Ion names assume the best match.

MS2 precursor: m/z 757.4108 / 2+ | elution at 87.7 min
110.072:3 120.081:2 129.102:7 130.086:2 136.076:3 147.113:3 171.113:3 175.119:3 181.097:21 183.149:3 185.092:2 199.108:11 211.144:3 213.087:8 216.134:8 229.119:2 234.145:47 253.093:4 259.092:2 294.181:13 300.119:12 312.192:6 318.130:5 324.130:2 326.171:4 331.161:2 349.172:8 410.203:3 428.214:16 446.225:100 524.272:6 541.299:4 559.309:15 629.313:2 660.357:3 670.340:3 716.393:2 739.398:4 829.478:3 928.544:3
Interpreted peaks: 175.119 y1+, 716.393 y6+, 829.478 y7+, 928.544 y8+, 259.092 b2+
Proposed peptide: EEIDVVILTTPER [good]
Modifications: none; Calculated mass: 1512.8035 Da; Precursor error: +2.3 ppm; Explained intensity: 4%; Bonds covered: 5 of 12; Order not fixed by the main ion series: I3-V5, L8-E12

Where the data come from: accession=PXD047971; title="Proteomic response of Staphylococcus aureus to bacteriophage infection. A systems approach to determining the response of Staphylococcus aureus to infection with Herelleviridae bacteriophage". The sample under study is from Staphylococcus aureus. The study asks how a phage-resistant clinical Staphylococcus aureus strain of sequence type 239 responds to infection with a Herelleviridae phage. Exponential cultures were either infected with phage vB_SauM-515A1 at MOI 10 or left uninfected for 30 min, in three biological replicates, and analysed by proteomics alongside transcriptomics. Experimental condition: strain: SA191REV (sequence type 239); material: cells; medium: LB. Proteins were subjected to digestion with trypsin. The instrument in this experiment was Q Exactive HF.